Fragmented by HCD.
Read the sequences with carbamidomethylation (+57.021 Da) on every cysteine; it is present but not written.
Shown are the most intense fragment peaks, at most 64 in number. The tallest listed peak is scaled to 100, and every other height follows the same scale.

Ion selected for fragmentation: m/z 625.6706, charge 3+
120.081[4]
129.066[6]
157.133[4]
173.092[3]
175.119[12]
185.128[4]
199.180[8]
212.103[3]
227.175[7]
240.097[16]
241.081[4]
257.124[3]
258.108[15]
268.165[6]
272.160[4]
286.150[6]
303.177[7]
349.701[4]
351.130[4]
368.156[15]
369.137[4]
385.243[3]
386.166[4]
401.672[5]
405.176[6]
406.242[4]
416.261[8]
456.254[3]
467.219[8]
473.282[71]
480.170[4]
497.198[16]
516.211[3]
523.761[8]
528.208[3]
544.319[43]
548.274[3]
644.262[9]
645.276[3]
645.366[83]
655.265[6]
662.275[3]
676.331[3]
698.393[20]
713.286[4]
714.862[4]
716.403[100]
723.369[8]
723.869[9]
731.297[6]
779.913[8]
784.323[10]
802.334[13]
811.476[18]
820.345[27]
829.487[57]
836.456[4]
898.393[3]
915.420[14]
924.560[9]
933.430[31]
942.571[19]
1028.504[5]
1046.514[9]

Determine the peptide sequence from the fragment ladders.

The precursor m/z of 625.6706 at charge 3+ translates to a neutral mass of 1873.990 Da.

y series, read from the C-terminus, beginning at water plus a proton (19.018):
y1 175.119: +156.101 = R
y2 303.177: +128.058 = Q
y3 416.261: +113.084 = L/I
y4 473.282: +57.021 = G
y5 544.319: +71.037 = A
y6 645.366: +101.047 = T
y7 716.403: +71.037 = A
y8 829.487: +113.084 = L/I
y9 942.571: +113.084 = L/I
Mass difference, last y ion to MH+: 932.43 = residues not identified by this step

Take a proton (1.007) as the start and read the b series from the N-terminus:
b2 258.108: +257.101 = possibly A + W, or C(+57.02) + P, or E + Q (order not shown)
b3 386.166: +128.058 = Q
b5 662.275: +276.109 = possibly E + F (order not shown)
b7 820.345: +158.070 = possibly A + S, or G + T (order not shown)
b8 933.430: +113.085 = L/I
b9 1046.514: +113.084 = L/I

The steps fix [257.101]Q[276.109][158.070]LLLATAGLQR, where a mass stands for residues that they leave open. L stands for leucine or isoleucine, which have the same mass.

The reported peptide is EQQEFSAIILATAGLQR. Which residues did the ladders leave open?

- EQ: calculated 257.101, observed 257.101
- EF: calculated 276.111, observed 276.109
- SA: calculated 158.069, observed 158.070
Peptide mass: 1873.990 Da (calculated).

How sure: near certain
Fragment annotation: 120.081 imm. F | 129.066 internal AG | 157.133 internal AI-CO | 173.092 internal AT | 175.119 y1 | 185.128 internal AI | 199.180 internal II-CO | 227.175 internal II | 240.097 b2-H2O | 241.081 b2-NH3 | 257.124 internal QQ | 258.108 b2 | 272.160 internal SAI | 286.150 y2-NH3 | 303.177 y2 | 349.701 y7-H2O++ | 368.156 b3-H2O | 369.137 b3-NH3 | 385.243 internal SAII | 386.166 b3 | 405.176 internal QEF | 406.242 y8-H2O++ | 416.261 y3 | 456.254 y4-NH3 | 473.282 y4 | 497.198 b4-H2O | 544.319 y5 | 644.262 b5-H2O | 645.366 y6 | 662.275 b5 | 698.393 y7-H2O | 716.403 y7 | 731.297 b6-H2O | 802.334 b7-H2O | 811.476 y8-H2O | 820.345 b7 | 829.487 y8 | 915.420 b8-H2O | 924.560 y9-H2O | 933.430 b8 | 942.571 y9 | 1028.504 b9-H2O | 1046.514 b9